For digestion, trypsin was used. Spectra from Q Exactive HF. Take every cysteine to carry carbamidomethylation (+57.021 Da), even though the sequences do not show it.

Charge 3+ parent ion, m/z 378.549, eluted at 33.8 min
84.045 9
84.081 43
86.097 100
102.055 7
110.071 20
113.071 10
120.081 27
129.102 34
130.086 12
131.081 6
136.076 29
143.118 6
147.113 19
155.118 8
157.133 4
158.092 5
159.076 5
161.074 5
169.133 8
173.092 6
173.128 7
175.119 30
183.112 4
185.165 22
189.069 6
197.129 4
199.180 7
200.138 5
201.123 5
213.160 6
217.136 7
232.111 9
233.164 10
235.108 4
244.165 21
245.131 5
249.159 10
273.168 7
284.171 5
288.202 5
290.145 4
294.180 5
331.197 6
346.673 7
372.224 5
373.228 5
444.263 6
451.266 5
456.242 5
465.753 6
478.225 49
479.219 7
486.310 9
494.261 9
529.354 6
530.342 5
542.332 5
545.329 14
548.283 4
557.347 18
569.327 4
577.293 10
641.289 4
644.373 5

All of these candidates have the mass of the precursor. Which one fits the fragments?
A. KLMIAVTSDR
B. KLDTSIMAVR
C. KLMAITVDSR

A, that is, KLMIAVTSDR.

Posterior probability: 99%
Assignments:
86.097  imm. L/I
478.225  y4+
84.081  imm. K-NH3
175.119  y1+
557.347  b5+
577.293  y5+
486.310  b4+
529.354  a5+
373.228  b3+
158.092  y1-NH3+
290.145  y2+